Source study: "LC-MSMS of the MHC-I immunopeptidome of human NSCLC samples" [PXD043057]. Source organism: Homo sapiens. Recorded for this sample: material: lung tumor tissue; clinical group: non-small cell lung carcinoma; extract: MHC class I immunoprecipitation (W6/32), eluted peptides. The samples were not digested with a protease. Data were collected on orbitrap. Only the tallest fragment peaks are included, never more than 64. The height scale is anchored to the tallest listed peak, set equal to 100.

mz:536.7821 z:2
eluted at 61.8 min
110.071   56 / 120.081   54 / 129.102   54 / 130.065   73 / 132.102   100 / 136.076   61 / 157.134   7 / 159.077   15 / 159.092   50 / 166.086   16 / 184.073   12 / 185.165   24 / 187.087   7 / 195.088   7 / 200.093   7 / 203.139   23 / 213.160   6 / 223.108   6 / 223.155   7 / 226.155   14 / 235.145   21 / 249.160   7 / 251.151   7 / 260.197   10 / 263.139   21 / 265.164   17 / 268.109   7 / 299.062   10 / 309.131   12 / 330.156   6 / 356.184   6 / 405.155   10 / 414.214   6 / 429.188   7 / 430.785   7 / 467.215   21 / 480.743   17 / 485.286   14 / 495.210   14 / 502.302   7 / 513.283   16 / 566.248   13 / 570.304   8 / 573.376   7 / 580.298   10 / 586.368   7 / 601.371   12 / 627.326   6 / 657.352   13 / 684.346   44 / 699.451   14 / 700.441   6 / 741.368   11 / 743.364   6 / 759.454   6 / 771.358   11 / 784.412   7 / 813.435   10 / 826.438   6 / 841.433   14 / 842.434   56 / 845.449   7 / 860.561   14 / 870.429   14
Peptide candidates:
1. VYIHGGGWAL, secure, 99%
Formula: C52H73N13O12
Monoisotopic mass: 1071.5502 Da
Intensity explained: 45%
Backbone bonds with an ion: 7 of 9
Protein: Neutral cholesterol ester hydrolase 1 (NCEH1, Q6PIU2)
Protein's organism: Homo sapiens
Observed mass: 1071.550 Da
Residues the ladder does not order: V1-Y2, I3-H4
Peak assignments: {"immonium H": 110.071, "y(1)": 132.102, "immonium Y": 136.076, "immonium W": 159.092, "y(2)": 203.139, "a(2)": 235.145, "b(2)": 263.139, "int HGGG": 309.131, "int YIH": 414.214, "a(4)": 485.286, "b(4)": 513.283, "b(5)": 570.304, "b(6)": 627.326, "b(7)": 684.346, "a(8)": 842.434, "b(8)": 870.429}